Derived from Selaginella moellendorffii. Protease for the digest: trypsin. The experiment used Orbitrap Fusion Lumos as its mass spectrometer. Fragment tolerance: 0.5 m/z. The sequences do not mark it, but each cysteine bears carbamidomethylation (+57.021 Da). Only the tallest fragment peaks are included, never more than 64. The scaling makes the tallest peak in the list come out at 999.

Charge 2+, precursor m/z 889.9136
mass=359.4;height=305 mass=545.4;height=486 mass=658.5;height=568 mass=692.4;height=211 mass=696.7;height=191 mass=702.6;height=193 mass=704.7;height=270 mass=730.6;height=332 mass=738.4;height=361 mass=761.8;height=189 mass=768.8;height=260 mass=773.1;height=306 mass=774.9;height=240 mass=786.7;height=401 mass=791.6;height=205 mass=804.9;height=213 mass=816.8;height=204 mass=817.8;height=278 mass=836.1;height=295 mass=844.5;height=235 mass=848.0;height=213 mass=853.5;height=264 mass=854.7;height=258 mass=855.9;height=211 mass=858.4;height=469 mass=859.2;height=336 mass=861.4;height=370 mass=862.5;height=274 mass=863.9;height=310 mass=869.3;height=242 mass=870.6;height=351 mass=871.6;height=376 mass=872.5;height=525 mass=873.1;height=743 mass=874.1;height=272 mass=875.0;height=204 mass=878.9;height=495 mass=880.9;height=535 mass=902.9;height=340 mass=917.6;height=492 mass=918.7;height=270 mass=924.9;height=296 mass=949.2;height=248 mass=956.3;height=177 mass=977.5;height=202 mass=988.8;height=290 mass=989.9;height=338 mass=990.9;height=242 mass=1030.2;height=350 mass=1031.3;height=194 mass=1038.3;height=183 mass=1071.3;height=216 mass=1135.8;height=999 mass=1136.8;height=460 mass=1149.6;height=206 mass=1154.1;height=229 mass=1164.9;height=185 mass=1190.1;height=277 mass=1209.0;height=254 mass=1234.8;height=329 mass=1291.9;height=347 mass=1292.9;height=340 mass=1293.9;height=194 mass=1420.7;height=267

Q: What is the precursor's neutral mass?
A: 1777.813 Da; that is (m/z − 1.00728) times 2.

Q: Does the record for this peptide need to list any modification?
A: Modified: yes (oxidation on M7).

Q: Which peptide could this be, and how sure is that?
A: GWDEGVM[+15.9949]AMQLGEIAR - firm, 99%

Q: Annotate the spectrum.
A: 359.4 (b(3) or y(3)); 545.4 (b(5) or y(5)); 658.5 (y(6)); 786.7 (y(7)); 791.6 (b(7)); 844.5 (b(8)-H2O); 880.9 (precursor-H2O²⁺); 917.6 (y(8)); 918.7 (y(8) M+1); 988.8 (y(9)); 1135.8 (y(10)); 1136.8 (y(10) M+1); 1234.8 (y(11)); 1291.9 (y(12)); 1292.9 (y(12) M+1); 1420.7 (b(13) or y(13))

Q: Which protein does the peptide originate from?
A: peptidylprolyl isomerase (SELMODRAFT_185086, D8T3M6), residues 62 to 77; number of other genes with the same peptide: 1.

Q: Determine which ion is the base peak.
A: m/z 1135.8 is due to y(10), that is, the last 10 residues (MAMQLGEIAR), charge 1+.